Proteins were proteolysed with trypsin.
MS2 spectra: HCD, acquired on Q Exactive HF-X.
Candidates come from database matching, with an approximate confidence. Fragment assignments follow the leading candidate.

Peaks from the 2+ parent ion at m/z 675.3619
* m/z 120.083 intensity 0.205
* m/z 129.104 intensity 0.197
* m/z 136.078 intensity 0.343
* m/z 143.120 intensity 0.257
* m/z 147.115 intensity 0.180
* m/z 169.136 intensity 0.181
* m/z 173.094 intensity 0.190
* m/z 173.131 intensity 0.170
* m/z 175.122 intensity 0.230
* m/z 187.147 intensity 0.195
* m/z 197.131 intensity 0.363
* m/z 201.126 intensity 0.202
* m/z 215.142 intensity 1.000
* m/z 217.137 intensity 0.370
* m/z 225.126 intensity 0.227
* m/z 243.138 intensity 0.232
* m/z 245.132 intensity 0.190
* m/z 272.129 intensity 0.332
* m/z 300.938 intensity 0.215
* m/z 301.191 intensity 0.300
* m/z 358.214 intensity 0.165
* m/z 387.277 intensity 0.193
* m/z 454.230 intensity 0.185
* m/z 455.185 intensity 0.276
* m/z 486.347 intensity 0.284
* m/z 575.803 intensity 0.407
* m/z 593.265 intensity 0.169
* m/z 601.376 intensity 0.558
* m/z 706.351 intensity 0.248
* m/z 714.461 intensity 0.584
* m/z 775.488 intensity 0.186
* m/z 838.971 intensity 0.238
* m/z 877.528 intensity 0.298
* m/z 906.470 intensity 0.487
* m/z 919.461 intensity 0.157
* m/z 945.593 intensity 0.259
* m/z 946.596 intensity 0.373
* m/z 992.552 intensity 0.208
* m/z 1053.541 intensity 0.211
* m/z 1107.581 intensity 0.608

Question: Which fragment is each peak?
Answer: 136.08 is Imm-Y | 175.12 is y1 | 215.14 is a2 | 225.13 is b2-18 | 243.14 is b2 | 301.19 is y5^2 | 387.28 is y3 | 455.19 is b4-18 | 486.35 is y4 | 601.38 is y5 | 714.46 is y6 | 877.53 is y7 | 992.55 is y8 | 1107.58 is y9

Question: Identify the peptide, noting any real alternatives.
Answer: EIDDYLDVIVR - very strong, 99%

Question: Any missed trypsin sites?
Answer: Missed sites: 0.

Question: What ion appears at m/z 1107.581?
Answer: The signal at m/z 1107.581 corresponds to y9, namely the last 9 residues (DDYLDVIVR), charge 1+.

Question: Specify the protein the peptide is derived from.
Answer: DNA primase (dnaG, A0AAW9JQV8, Carnobacterium maltaromaticum), residues 574 to 584.